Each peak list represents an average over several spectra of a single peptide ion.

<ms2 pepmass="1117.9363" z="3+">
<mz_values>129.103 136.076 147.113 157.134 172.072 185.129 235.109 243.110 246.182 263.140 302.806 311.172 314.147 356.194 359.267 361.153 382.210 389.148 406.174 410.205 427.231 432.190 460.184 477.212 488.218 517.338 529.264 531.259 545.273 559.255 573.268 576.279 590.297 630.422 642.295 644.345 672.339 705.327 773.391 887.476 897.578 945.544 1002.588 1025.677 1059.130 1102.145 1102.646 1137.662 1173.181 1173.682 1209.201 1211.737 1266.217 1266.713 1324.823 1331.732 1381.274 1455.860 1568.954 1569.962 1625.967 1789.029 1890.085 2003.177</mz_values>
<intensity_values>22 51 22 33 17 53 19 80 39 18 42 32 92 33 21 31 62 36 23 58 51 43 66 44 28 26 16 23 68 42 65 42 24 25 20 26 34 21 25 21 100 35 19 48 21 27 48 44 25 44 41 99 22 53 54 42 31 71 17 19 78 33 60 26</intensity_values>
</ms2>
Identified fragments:
y1-18: 129.103
imm. Y: 136.076
y1: 147.113
a2: 157.134
b2: 185.129
internal AY: 235.109
y2: 246.182
internal YV: 263.140
y3: 359.267
internal MDAA: 389.148
b5-18: 410.205
y5: 517.338
b6-18: 573.268
y6: 630.422
b7-18: 672.339
y9: 897.578
y18^2: 945.544
y10: 1025.677
y21^2: 1102.145
y21^2 iso1: 1102.646
y22^2: 1137.662
y23^2: 1173.181
y23^2 iso1: 1173.682
y12: 1211.737
y25^2: 1266.217
y25^2 iso1: 1266.713
y13: 1324.823
y26^2: 1331.732
y27^2: 1381.274
y14: 1455.860
y15: 1568.954
y15 iso1: 1569.962
y16: 1625.967
y17: 1789.029
y18: 1890.085
y19: 2003.177
Peptide call: IAGN(+0.98)AYVMDAAASLITYGIMLGEKPAVLSAIVK
P(correct): 99%
Modifications: deamidation on N4
Monoisotopic mass: 3350.7870 Da
Matched intensity: 59%
Bonds covered: 22 of 32
Protein match: Acyl-coenzyme A dehydrogenase (fadE, Q47146)
Location: 420-452
Taxon: Escherichia coli
Residues whose order the peaks leave open: I1-A2, G3-Y6, D9-A10, S13-L14, G22-E23, P25-V27, S29-A30

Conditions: Sample organism: Escherichia coli. Dissociation method: HCD.